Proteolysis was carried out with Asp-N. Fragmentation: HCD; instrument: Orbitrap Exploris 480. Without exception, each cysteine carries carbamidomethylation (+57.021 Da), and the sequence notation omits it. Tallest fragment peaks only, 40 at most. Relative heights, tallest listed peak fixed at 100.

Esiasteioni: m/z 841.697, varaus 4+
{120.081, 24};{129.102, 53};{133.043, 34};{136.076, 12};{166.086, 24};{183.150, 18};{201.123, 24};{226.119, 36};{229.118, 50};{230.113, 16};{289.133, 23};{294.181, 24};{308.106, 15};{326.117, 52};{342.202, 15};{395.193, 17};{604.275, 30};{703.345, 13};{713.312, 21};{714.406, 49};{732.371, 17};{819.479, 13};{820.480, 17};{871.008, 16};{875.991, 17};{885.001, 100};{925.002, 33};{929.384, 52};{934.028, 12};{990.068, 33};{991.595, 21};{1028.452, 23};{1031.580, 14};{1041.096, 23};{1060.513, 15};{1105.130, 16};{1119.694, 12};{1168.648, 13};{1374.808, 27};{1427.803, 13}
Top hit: DLIPPRLSVKPSAPPAEPLTQQVSECKVCF, high, 90%
PTMs: only the fixed ones
Molecular formula: C149H243N39O45S2
Calculated mass: 3362.7367 Da
Matched intensity: 62%
Bond coverage: 13 of 29
Precursor neutral mass: 3362.759 Da
Order taken from the database: D1-L2, P4-V9, P11-A13, P14-A16, P18-L19, T20-Q22, S24-E25, C26-V28
Annotation:
| m/z | ion |
|---|---|
| 120.081 | imm(F) |
| 133.043 | imm(C(cam)) |
| 166.086 | y1+ |
| 201.123 | a2+ |
| 229.118 | b2+ |
| 230.113 | TQ internal |
| 289.133 | CK internal |
| 308.106 | y2-H2O+ |
| 326.117 | y2+ |
| 342.202 | b3+ |
| 395.193 | PPAE internal |
| 713.312 | y5+ |
| 820.480 | b16++ |
| 875.991 | b17-H2O++ |
| 885.001 | b17++ |
| 929.384 | y7+ |
| 990.068 | b19++ |
| 991.595 | b9+ |
| 1028.452 | y8+ |
| 1031.580 | b20-H2O++ |
| 1119.694 | b10+ |
| 1168.648 | b22++ |
| 1374.808 | b13+ |